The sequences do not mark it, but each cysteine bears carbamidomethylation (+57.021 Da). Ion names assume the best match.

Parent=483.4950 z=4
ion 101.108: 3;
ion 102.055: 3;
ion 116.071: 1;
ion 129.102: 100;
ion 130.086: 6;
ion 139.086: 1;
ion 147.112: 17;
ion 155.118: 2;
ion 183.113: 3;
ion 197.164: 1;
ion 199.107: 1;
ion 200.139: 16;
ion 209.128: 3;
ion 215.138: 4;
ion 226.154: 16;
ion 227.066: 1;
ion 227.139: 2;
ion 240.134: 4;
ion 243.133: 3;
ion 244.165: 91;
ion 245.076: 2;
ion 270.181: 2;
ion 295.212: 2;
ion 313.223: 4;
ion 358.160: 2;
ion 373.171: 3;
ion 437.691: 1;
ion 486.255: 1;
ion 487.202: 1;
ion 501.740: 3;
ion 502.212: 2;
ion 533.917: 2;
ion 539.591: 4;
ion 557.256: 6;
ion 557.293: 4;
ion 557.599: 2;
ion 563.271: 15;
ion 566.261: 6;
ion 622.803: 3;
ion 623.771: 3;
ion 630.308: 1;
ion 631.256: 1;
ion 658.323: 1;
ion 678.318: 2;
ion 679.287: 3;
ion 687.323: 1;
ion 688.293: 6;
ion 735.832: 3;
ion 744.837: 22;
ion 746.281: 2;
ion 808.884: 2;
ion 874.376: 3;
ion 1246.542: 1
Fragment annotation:
147.11: y1
244.17: y2
200.14: b2
313.22: b3
557.29: b5
658.32: b11 2+
563.27: b14 3+
129.10: y1-H2O
130.09: y1-NH3
226.15: y2-H2O
227.14: y2-NH3
183.11: b2-NH3
295.21: b3-H2O
215.14: int(IE-CO)
227.07: int(ED-H2O)
243.13: int(IE)
245.08: int(ED)
358.16: int(IED)
373.17: int(DEK)
486.26: int(KIED)
487.20: int(IEDE)
502.21: int(EDEK)
101.11: immonium K
102.06: immonium E
Assignment: AKIEDEKKDEEKEDPK, 0.90
Monoisotopic mass: 1929.9531 Da; Share of listed intensity explained: 77%; Protein: Nucleosome assembly protein 1-like 1 (NAP1L1, P55209); Location: 150-165; Precursor neutral mass: 1929.951 Da; Stretches of unproven order: A1-K2, E4-D5, E6-E11, K12-D14

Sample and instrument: Sample organism: Homo sapiens. Conditions of this sample: method: strong cation exchange fractionation; extract: strong cation exchange peptide fraction; fraction: SCX fraction 5. The digestion used trypsin. Fragmentation was carried out by HCD.